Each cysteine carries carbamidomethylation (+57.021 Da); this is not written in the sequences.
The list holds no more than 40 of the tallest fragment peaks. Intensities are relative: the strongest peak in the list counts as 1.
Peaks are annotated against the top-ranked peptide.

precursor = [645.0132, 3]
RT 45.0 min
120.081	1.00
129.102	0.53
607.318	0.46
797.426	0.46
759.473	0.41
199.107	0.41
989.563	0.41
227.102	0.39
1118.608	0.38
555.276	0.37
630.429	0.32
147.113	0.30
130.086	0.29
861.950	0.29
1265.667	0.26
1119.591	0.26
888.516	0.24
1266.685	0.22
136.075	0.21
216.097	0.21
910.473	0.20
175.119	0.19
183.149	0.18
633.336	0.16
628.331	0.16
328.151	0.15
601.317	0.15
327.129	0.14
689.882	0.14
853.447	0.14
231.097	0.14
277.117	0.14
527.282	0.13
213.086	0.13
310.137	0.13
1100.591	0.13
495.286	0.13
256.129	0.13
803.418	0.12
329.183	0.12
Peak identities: 120.081: F immonium, 183.149: a2, 199.107: internal PE-CO, 213.086: internal ET-H2O, 216.097: internal TN, 227.102: internal PE, 231.097: internal ET, 277.117: internal FE, 310.137: internal PET-H2O, 328.151: internal PET, 329.183: internal TNL, 495.286: y8++, 527.282: a5, 555.276: b5, 607.318: y15+++, 630.429: y5, 633.336: y10++, 689.882: y11++, 759.473: y6, 797.426: y13++, 861.950: y14++, 888.516: y7, 910.473: y15++, 989.563: y8, 1100.591: y9-H2O, 1118.608: y9, 1265.667: y10
Suggested sequence: LPETNLFETEETRKIL [0.99]
Molecular formula: C86H141N21O29
Monoisotopic mass: 1932.0204 Da
Error: -1.4 ppm
Backbone bonds with an ion: 10 of 15
Measured neutral mass: 1932.018 Da
Residues whose order the peaks leave open: T4-N5, T12-L16

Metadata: The material is from Homo sapiens. Method used for fragmentation: HCD.